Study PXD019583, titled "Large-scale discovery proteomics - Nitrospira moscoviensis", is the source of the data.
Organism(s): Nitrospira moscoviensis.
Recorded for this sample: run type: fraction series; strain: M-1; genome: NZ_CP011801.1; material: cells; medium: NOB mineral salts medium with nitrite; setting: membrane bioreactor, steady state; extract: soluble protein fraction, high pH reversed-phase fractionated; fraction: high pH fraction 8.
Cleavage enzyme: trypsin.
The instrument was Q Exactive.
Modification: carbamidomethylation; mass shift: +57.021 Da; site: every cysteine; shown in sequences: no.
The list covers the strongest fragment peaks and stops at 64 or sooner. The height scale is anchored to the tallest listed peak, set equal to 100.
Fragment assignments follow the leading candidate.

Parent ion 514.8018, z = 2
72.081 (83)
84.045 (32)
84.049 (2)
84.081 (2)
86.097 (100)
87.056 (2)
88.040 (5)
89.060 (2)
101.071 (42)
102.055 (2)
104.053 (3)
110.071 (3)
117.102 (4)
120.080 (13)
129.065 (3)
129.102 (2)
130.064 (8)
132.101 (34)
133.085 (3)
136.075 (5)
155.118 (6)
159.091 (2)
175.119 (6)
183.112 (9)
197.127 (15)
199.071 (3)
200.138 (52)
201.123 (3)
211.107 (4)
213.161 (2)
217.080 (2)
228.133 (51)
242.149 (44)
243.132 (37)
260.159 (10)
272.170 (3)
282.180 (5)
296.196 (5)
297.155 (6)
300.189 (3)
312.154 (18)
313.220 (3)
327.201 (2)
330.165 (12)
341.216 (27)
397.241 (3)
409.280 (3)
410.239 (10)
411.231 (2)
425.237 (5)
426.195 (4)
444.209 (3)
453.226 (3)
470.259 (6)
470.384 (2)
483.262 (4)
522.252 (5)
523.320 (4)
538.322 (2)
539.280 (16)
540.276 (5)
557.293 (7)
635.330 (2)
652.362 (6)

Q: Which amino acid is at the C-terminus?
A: Leucine or isoleucine, written L/I.

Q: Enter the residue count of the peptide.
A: It contains 9 residues.

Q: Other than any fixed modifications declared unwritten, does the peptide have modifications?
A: No, none.

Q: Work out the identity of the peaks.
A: 132.101 y1 +L, 260.159 y2 +Q, 228.133 b2 +NL, 341.216 b3 +I, 470.259 b4 +E, 557.293 b5 +S, 242.149 y2-H2O, 243.132 y2-NH3, 211.107 b2-NH3, 539.280 b5-H2O, 652.362 b6-H2O, 87.056 a1, 200.138 a2, 313.220 a3, 183.112 internal-SI-H2O, 199.071 internal-ES-H2O, 201.123 internal-SI, 213.161 internal-IV, 217.080 internal-ES, 282.180 internal-SIV-H2O, 300.189 internal-SIV, 312.154 internal-IES-H2O, 330.165 internal-IES, 72.081 V immonium, 84.045 E-H2O immonium, 86.097 L/I immonium, 101.071 Q immonium, 102.055 E immonium

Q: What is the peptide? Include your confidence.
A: NLIESIVQL
Estimated probability: 0.99
Next best: n/a